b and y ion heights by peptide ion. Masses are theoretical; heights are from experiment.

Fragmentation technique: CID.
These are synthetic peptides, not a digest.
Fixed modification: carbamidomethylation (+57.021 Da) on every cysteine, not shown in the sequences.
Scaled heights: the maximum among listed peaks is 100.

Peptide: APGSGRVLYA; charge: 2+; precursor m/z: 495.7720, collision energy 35
BEGIN PEAKS
169.097 = 4 b2
226.119 = 2 b3
253.118 = 20 y2
313.151 = 2 b4
366.202 = 2 y3
370.172 = 9 b5
383.216 = 2 y7^2+
411.727 = 3 y8^2+
451.248 = 71 b9^2+
460.253 = 100 y9^2+
465.271 = 8 y4
526.273 = 3 b6
621.372 = 2 y5
625.342 = 6 b7
678.393 = 10 y6
738.426 = 41 b8
765.425 = 5 y7
822.447 = 34 y8
901.489 = 3 b9
919.500 = 2 y9
END PEAKS

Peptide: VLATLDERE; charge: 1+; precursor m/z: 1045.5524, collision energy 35
BEGIN PEAKS
304.162 = 16 y2
385.245 = 3 b4
433.204 = 100 y3
498.329 = 2 b5
548.231 = 7 y4
613.356 = 4 b6
661.315 = 3 y5
742.398 = 3 b7
762.363 = 7 y6
833.400 = 11 y7
898.499 = 72 b8
946.484 = 2 y8
END PEAKS

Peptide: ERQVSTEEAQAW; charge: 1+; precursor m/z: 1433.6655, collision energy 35
BEGIN PEAKS
513.278 = 1 b4
701.358 = 5 b6
830.400 = 32 b7
959.443 = 46 b8
1030.480 = 5 b9
1148.522 = 1 y10
1158.539 = 12 b10
1229.576 = 45 b11
1304.623 = 100 y11
END PEAKS

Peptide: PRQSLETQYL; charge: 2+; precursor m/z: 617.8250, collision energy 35
BEGIN PEAKS
254.161 = 5 b2
291.672 = 2 b5^2+
295.165 = 32 y2
356.193 = 5 b6^2+
382.220 = 4 b3
406.717 = 6 b7^2+
423.224 = 5 y3
469.252 = 12 b4
470.746 = 59 b8^2+
524.271 = 13 y4
552.278 = 100 b9^2+
569.299 = 2 y9^2+
582.336 = 29 b5
653.314 = 5 y5
711.378 = 46 b6
766.398 = 2 y6
812.426 = 13 b7
940.485 = 77 b8
981.489 = 3 y8
1103.548 = 4 b9
END PEAKS

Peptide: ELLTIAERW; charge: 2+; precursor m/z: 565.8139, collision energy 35
BEGIN PEAKS
205.097 = 33 y1
243.134 = 29 b2
281.143 = 1 y4^2+
337.685 = 2 y5^2+
356.218 = 23 b3
361.198 = 78 y2
388.208 = 5 y6^2+
444.751 = 22 y7^2+
457.266 = 26 b4
463.769 = 9 b8^2+
490.241 = 74 y3
501.293 = 3 y8^2+
561.278 = 83 y4
570.350 = 1 b5
641.387 = 12 b6
674.362 = 100 y5
770.429 = 4 b7
775.410 = 95 y6
888.494 = 43 y7
926.531 = 60 b8
END PEAKS

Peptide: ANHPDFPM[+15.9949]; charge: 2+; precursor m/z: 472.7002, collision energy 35
BEGIN PEAKS
166.053 = 20 y1
263.106 = 90 y2
323.146 = 9 b3
390.177 = 21 b7^2+
410.174 = 9 y3
437.182 = 2 y7^2+
535.226 = 8 b5
622.254 = 11 y5
682.294 = 100 b6
759.313 = 2 y6
779.347 = 40 b7
END PEAKS

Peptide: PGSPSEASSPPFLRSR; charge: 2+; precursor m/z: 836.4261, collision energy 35
BEGIN PEAKS
262.151 = 16 y2
339.166 = 8 b4
418.252 = 8 y3
426.198 = 8 b5
480.275 = 8 y8^2+
523.791 = 11 y9^2+
531.336 = 16 y4
555.241 = 32 b6
559.309 = 82 y10^2+
623.831 = 5 y11^2+
626.278 = 18 b7
667.347 = 18 y12^2+
678.405 = 8 y5
705.854 = 24 b14^2+
713.310 = 37 b8
715.873 = 100 y13^2+
749.370 = 18 b15^2+
759.389 = 66 y14^2+
775.457 = 18 y6
787.900 = 37 y15^2+
800.342 = 63 b9
872.510 = 74 y7
897.395 = 3 b10
959.542 = 26 y8
994.448 = 5 b11
1046.574 = 21 y9
1117.611 = 61 y10
1141.516 = 11 b12
1254.600 = 5 b13
1333.686 = 5 y12
1410.701 = 11 b14
1430.739 = 5 y13
1497.733 = 18 b15
1517.771 = 5 y14
END PEAKS

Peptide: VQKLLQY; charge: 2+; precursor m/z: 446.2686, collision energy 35
BEGIN PEAKS
182.081 = 29 y1
228.134 = 40 b2
291.702 = 11 b5^2+
310.140 = 16 y2
332.705 = 2 y5^2+
356.229 = 51 b3
396.734 = 11 y6^2+
423.224 = 14 y3
469.313 = 7 b4
536.308 = 9 y4
582.397 = 22 b5
664.403 = 100 y5
710.456 = 47 b6
792.461 = 15 y6
END PEAKS

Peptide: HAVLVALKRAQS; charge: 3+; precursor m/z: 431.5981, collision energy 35
BEGIN PEAKS
154.589 = 1 b3^2+
209.103 = 23 b2
211.132 = 1 b4^2+
231.127 = 2 y4^2+
234.108 = 2 y2
260.666 = 4 b5^2+
295.174 = 10 y5^2+
296.184 = 7 b6^2+
305.146 = 1 y3
308.172 = 13 b3
351.716 = 31 y6^2+
352.726 = 8 b7^2+
387.235 = 40 y7^2+
416.774 = 22 b8^2+
421.256 = 34 b4
436.769 = 5 y8^2+
461.247 = 26 y4
493.311 = 24 y9^2+
494.824 = 8 b9^2+
520.324 = 49 b5
530.343 = 15 b10^2+
542.846 = 100 y10^2+
578.364 = 85 y11^2+
589.342 = 49 y5
591.361 = 59 b6
594.372 = 9 b11^2+
702.426 = 20 y6
704.445 = 9 b7
773.463 = 15 y7
872.531 = 2 y8
END PEAKS

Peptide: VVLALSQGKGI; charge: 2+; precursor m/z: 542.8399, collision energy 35
BEGIN PEAKS
189.123 = 21 y2
199.144 = 15 b2
312.228 = 9 b3
317.218 = 5 y3
351.711 = 1 y7^2+
374.240 = 23 y4
383.265 = 24 b4
443.771 = 18 y9^2+
448.782 = 9 b9^2+
477.293 = 100 b10^2+
493.306 = 5 y10^2+
496.349 = 45 b5
502.298 = 13 y5
583.381 = 9 b6
589.330 = 56 y6
702.414 = 28 y7
711.440 = 17 b7
768.461 = 9 b8
773.452 = 23 y8
886.536 = 69 y9
896.556 = 94 b9
953.578 = 88 b10
985.604 = 2 y10
END PEAKS

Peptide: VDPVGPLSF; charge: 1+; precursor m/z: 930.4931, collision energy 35
BEGIN PEAKS
463.255 = 13 y4
520.277 = 30 y5
678.382 = 17 b7
716.398 = 100 y7
765.414 = 42 b8
831.425 = 2 y8
END PEAKS

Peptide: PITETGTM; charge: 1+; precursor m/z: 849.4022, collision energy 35
BEGIN PEAKS
312.192 = 29 b3
409.175 = 19 y4
441.234 = 100 b4
538.218 = 19 y5
542.282 = 97 b5
599.304 = 39 b6
639.265 = 68 y6
700.351 = 84 b7
END PEAKS